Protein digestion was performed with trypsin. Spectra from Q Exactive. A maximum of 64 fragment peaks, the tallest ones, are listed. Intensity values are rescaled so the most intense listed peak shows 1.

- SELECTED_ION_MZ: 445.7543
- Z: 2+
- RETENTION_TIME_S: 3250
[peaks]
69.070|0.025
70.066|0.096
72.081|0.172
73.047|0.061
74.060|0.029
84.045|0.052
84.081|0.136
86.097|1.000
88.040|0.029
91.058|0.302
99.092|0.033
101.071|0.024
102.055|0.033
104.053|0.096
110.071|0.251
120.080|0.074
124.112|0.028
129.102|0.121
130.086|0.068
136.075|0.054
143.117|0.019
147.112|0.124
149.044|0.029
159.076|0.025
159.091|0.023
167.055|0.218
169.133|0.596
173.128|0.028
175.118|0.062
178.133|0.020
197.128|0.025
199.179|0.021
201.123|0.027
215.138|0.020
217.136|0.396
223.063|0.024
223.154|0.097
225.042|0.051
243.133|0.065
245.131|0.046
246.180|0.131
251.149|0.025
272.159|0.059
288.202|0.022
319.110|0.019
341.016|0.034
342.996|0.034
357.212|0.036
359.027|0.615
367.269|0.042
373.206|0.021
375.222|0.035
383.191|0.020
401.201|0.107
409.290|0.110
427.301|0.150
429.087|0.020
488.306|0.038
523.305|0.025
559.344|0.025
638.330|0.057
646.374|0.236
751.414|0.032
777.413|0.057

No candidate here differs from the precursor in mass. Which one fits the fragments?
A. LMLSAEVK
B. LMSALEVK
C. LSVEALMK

Answer B: LMSALEVK. Matched b and y fragment ions: 6 for A, 8 for B and 3 for C.

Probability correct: 99%
Annotation:
72.081  Imm-V
84.045  Imm-E-H2O
84.081  Imm-K-NH3
86.097  Imm-L/I
102.055  Imm-E
104.053  Imm-M
129.102  y1-H2O
130.086  y1-NH3
147.112  y1
217.136  a2
245.131  b2
246.180  y2
272.159  int. SAL
357.212  y3-H2O
375.222  y3
401.201  int. SALE
488.306  y4
559.344  y5
646.374  y6
777.413  y7